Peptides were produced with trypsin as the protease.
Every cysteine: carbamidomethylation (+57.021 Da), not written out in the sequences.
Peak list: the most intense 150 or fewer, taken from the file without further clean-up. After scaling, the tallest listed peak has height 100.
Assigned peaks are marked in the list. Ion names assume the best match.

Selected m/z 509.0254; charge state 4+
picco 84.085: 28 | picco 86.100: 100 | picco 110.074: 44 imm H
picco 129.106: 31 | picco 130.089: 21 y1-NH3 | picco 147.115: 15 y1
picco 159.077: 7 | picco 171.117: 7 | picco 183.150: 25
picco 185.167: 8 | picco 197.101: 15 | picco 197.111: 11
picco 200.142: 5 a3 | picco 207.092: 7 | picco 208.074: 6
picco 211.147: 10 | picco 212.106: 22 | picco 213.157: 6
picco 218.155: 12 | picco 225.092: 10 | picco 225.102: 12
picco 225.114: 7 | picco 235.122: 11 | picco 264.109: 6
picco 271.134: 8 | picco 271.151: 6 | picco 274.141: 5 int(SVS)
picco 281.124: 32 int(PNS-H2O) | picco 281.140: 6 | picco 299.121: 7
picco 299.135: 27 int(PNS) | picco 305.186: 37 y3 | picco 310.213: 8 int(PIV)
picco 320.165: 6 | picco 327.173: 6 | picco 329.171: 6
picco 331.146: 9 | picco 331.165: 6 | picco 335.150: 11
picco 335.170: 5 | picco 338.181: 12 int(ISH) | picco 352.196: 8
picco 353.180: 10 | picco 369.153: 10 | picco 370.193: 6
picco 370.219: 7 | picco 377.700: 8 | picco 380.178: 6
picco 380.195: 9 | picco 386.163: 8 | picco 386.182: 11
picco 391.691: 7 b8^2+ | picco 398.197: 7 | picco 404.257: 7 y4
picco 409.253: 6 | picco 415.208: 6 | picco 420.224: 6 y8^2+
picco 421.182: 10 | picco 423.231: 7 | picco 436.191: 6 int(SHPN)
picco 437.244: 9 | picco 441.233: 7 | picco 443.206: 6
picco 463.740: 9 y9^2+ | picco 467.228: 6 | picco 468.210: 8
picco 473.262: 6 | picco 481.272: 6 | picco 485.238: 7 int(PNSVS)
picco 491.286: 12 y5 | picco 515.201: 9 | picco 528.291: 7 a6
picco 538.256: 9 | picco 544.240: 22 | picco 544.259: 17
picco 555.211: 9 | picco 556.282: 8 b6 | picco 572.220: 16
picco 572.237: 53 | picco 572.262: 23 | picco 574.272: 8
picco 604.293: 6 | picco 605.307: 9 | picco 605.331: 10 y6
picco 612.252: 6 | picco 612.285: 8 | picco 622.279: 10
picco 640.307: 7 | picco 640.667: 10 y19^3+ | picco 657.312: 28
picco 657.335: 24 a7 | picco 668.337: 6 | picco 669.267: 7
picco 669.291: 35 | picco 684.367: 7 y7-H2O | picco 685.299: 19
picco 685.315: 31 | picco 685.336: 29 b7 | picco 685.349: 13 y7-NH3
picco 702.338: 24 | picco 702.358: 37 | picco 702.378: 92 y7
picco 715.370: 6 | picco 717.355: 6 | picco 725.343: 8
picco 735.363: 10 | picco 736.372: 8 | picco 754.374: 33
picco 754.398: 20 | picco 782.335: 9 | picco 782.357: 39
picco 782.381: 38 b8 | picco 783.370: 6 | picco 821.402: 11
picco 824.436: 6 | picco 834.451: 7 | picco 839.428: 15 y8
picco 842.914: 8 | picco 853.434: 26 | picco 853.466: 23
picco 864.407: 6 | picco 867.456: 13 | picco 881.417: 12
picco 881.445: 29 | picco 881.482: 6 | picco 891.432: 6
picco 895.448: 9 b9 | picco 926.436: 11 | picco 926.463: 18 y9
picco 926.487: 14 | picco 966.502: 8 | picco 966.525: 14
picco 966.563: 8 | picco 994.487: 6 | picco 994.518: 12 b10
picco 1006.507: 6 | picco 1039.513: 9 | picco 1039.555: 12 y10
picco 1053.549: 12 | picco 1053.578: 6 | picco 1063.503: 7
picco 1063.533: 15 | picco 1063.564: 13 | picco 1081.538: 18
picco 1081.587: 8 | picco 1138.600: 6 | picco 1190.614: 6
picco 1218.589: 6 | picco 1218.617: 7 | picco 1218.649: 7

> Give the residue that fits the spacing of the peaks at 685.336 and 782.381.
Gap 97.045: proline (P), residue mass 97.053.

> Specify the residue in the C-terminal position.
It is lysine (K).

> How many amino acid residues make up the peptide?
20 residues in total.

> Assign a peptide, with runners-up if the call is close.
LGGDRGEPIVISHPNSVSAK
Confidence: high, 99%

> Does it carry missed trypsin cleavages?
Yes; the enzyme missed 1, after R5.

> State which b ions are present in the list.
b6, b7, b8, b9 and b10.

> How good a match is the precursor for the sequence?
m/z calculated: 509.0248. Resulting error: +1.2 ppm.